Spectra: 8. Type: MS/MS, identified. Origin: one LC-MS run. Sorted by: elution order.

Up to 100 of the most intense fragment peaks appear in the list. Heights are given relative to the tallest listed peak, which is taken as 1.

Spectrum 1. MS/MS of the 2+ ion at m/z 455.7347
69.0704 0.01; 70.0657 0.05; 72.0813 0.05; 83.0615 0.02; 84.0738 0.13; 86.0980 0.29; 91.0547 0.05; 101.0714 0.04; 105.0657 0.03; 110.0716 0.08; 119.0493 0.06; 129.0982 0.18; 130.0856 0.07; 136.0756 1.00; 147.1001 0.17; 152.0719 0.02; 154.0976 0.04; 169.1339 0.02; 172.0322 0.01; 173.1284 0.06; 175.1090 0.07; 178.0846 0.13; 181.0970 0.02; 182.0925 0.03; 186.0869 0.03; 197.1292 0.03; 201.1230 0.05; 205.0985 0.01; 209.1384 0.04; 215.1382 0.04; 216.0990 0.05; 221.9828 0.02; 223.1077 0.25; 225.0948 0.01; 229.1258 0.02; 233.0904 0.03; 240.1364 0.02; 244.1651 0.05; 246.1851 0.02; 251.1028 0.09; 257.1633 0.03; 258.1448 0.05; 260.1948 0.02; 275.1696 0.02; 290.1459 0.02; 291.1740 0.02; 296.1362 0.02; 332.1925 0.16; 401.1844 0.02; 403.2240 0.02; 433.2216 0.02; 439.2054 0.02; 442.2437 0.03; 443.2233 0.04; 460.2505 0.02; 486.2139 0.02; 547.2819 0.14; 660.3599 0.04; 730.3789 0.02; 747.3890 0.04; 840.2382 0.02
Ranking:
#1 YSISQGQK (very strong)
Formula: C39H63N11O14
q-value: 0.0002
Source protein: Amino acid ABC transporter, amino acid-binding protein/permease protein (SPD_1098, A0A0H2ZPN9)
Location: 429-436
Observed mass: 909.455 Da
What each peak is: 275.17: y(2) +QK | 332.19: y(3) +G | 460.25: y(4) +Q | 547.28: y(5) +S | 660.36: y(6) +I | 747.39: y(7) +S | 251.10: b(2) +YS | 130.09: y(1)-NH3 | 258.14: y(2)-NH3 | 443.22: y(4)-NH3 | 730.38: y(7)-NH3 | 233.09: b(2)-H2O | 223.11: a(2) | 173.13: int(SI-CO) | 186.09: int(QG) | 201.12: int(SI) | 216.10: int(SQ) | 86.10: imm. L/I | 101.07: imm. Q | 136.08: imm. Y

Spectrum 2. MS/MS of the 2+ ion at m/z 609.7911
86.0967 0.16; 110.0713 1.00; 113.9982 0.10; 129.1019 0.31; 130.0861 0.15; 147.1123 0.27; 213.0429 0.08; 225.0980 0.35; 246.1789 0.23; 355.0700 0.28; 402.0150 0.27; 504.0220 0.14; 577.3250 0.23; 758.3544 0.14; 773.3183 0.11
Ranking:
#1 HSGYVNDAEVK (strong)
Formula: C52H79N15O19
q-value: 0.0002
Source protein: CTP synthase (pyrG, Q97S93)
Location: 316-326
Observed mass: 1217.568 Da
What each peak is: 147.11: y(1) +K | 246.18: y(2) +V | 225.10: b(2) +HS | 773.32: b(7) | 129.10: y(1)-H2O | 130.09: y(1)-NH3 | 110.07: imm. H

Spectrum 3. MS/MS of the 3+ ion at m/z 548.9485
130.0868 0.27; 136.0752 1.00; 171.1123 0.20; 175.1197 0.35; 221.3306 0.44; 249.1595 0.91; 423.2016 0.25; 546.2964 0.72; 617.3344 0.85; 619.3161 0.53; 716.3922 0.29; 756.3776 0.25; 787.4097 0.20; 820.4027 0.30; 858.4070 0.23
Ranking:
#1 VPGGSSSGSAAAVASGQVR (strong)
Formula: C66H113N23O26
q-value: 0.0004
Source protein: Glutamyl-tRNA(Gln) amidotransferase subunit A (gatA, Q04M41)
Location: 148-166
Observed mass: 1643.824 Da
What each peak is: 175.12: y(1) +R | 546.30: y(5) | 617.33: y(6) +A | 716.39: y(7) +V | 858.41: b(11)

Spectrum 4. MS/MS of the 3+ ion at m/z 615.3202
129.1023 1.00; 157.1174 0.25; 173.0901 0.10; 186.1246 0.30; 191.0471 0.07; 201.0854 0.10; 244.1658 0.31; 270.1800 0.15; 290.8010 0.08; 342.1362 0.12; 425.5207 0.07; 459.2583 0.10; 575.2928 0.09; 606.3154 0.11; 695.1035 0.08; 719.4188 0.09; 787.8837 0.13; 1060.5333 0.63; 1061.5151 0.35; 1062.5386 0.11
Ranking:
#1 GVIAEEGKPEDLFTNPK (strong)
Formula: C82H130N20O28
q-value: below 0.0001
Source protein: Amino acid ABC transporter, ATP-binding protein (SPD_0411, A0A0H2ZQG0)
Location: 217-233
Observed mass: 1842.939 Da
What each peak is: 244.17: y(2) +PK | 459.26: y(4) +TN | 606.32: y(5) +F | 719.42: y(6) +L | 1060.53: y(9) +PED | 787.88: y(14)(2+) | 270.18: b(3) +GVI | 129.10: a(2) | 186.12: int(GK) | 201.09: int(AE)

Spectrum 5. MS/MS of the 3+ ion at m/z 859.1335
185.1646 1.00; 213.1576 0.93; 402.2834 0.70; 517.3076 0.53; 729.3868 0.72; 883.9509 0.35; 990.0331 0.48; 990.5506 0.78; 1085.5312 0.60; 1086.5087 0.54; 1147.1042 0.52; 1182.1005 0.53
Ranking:
#1 VIAPTDPDRVVTIIGNANPDDKVR (strong)
Formula: C111H187N33O37
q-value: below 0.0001
Source protein: DNA-directed RNA polymerase subunit beta (rpoB, Q97NQ7)
Location: 355-378
Observed mass: 2574.379 Da
What each peak is: 402.28: y(3) +KVR | 517.31: y(4) +D | 729.39: y(6) +PD | 1085.53: y(10) | 990.03: y(18)(2+) | 213.16: b(2) +VI | 185.16: a(2)

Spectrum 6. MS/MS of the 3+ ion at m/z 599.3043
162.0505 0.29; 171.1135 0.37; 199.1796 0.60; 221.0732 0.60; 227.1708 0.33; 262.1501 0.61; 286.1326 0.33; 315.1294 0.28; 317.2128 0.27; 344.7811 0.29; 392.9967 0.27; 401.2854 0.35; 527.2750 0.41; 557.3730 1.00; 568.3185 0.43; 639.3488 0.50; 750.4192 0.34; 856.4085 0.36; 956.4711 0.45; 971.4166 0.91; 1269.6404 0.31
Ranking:
#1 IGADAVIAEGMEAGGHIGK (strong)
Formula: C76H126N22O26S
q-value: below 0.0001
Source protein: Probable nitronate monooxygenase (fabK, A0A0H2ZNM6)
Location: 129-147
Observed mass: 1794.891 Da
What each peak is: 317.21: y(3) +IGK | 568.32: y(6) +GGH | 639.35: y(7) +A | 956.47: y(10) +GME | 1269.64: y(13) +IAE | 171.11: b(2) +IG | 527.28: b(6) | 315.13: int(GADA)

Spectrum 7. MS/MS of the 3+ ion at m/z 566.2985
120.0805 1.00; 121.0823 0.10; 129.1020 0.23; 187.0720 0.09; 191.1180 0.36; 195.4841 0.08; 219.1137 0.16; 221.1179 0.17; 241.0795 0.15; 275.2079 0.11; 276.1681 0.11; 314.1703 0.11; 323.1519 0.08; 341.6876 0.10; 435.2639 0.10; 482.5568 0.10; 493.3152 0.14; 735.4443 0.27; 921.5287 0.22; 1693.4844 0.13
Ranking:
#1 FAEEEGLSVLEAFKK (strong)
Formula: C78H121N17O25
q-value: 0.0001
Source protein: Glutamine--fructose-6-phosphate aminotransferase [isomerizing] (glmS, Q97SQ9)
Location: 133-147
Observed mass: 1695.874 Da
What each peak is: 275.21: y(2) +KK | 493.32: y(4) +AF | 735.44: y(6) +LE | 219.11: b(2) +FA | 129.10: y(1)-H2O | 191.12: a(2) | 187.07: int(EG) | 314.17: int(LEA) | 120.08: imm. F | 121.08: imm. F isotope

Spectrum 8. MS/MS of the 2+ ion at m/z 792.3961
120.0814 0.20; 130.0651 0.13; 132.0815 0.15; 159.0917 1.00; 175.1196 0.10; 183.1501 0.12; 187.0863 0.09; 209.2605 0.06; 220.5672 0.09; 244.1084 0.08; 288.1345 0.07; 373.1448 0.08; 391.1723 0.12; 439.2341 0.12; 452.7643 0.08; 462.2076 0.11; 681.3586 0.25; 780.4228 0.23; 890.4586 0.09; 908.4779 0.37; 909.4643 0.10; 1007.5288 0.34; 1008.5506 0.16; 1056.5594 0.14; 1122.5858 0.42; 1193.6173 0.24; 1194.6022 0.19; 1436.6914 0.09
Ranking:
#1 FGWADVQVLETYR (very strong)
Formula: C74H106N18O21
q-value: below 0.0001
Source protein: Isoleucine--tRNA ligase (ileS, Q04JB0)
Location: 277-289
Observed mass: 1582.778 Da
What each peak is: 175.12: y(1) +R | 439.23: y(3) +TY | 681.36: y(5) +LE | 780.42: y(6) +V | 908.48: y(7) +Q | 1122.59: y(9) +DV | 1193.62: y(10) +A | 1436.69: y(12) +GW | 391.17: b(3) +FGW | 462.21: b(4) +A | 890.46: y(7)-H2O | 187.09: b(2)-H2O | 244.11: int(GW) | 120.08: imm. F | 159.09: imm. W

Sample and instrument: The study's record names Streptococcus pneumoniae TIGR4 and Streptococcus pneumoniae D39. Cell lysates of Streptococcus pneumoniae strains TIGR4, a TIGR4 prp deletion mutant and D39 were fractionated by size-exclusion chromatography to identify an unknown protease. Protein bands from SDS-PAGE of the collected fractions were excised and identified by LC-MS/MS. Sample conditions: strain: TIGR4; genotype: wild type; material: cell lysate; extract: size-exclusion fractions 4-5, >10 kDa, SDS-PAGE band. Proteins were subjected to digestion with trypsin. Spectra from Q Exactive HF.